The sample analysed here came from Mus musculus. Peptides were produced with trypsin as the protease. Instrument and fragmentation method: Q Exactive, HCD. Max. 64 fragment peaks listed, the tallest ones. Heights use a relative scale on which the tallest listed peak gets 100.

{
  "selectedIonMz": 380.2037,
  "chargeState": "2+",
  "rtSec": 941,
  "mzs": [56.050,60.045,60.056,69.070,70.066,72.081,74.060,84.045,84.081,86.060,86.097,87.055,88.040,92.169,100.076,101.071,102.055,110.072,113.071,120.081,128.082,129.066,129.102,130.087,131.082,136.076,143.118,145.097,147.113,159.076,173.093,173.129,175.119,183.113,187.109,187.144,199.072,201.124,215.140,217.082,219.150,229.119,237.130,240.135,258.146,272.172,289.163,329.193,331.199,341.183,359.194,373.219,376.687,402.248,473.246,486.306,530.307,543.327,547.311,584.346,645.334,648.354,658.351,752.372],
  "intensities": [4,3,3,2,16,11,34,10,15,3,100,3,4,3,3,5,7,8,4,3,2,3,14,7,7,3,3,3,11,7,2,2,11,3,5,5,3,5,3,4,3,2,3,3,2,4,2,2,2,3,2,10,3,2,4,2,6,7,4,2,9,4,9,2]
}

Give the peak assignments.
m/z 70.066: Imm-P
m/z 72.081: Imm-V
m/z 74.060: a(1)
m/z 84.045: Imm-E-H2O
m/z 102.055: Imm-E
m/z 131.082: a(2)
m/z 159.076: b(2)
m/z 175.119: y(1)
m/z 240.135: b(3)-H2O
m/z 258.146: b(3)
m/z 272.172: y(2)
m/z 331.199: a(4)
m/z 341.183: b(4)-H2O
m/z 359.194: b(4)
m/z 658.351: y(6)

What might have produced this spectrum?
TGVTEPR
Match probability: 99%

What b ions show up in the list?
b2, b3 and b4.

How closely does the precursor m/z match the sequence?
The calculated m/z equals 380.2034; accordingly, the error equals +0.8 ppm.

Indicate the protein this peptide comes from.
Interferon gamma inducible protein 47 (Ifi47, Q99M59), residues 225 to 231.